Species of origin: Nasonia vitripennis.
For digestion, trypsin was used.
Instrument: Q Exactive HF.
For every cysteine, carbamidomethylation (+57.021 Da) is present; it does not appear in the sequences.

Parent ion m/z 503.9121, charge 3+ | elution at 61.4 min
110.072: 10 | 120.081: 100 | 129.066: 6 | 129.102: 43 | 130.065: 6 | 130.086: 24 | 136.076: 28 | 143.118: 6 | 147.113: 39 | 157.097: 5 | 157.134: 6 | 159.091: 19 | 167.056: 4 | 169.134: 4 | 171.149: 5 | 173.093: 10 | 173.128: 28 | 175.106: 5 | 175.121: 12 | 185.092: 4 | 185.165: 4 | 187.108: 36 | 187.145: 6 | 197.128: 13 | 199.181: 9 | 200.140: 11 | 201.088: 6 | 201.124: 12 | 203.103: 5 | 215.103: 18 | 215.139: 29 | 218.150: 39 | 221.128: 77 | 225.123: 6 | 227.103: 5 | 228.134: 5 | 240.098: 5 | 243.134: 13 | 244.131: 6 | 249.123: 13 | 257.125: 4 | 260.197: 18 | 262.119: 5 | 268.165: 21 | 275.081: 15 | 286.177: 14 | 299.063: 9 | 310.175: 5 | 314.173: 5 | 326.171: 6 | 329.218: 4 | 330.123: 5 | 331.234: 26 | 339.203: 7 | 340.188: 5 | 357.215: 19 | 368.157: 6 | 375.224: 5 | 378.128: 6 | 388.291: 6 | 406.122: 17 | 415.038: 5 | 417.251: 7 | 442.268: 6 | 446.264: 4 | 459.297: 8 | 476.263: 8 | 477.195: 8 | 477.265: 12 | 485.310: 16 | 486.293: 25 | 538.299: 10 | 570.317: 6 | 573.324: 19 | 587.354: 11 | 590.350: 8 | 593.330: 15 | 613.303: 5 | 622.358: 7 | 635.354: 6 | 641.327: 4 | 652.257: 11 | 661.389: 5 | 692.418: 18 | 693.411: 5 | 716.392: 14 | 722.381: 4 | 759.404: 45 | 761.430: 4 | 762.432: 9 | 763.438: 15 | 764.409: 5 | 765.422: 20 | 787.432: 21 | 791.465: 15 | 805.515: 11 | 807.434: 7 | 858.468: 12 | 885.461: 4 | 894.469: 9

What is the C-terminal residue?
Lysine (K).

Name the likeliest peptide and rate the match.
CGGMVFAAEQQLAK
Conf.: 99%

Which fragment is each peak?
immonium F: 120.08
y1-H2O: 129.10
y1-NH3: 130.09
y1: 147.11
y2-H2O: 200.14
y2-NH3: 201.12
y2: 218.15
b3: 275.08
y3: 331.23
a4: 378.13
b4: 406.12
y4-NH3: 442.27
y4: 459.30
y5: 587.35
b6: 652.26
y6: 716.39
y7: 787.43
y8: 858.47

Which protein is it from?
LIM zinc-binding domain-containing protein (A0A7M6W5M8), residues 325 to 338; number of other genes with the same peptide: 1.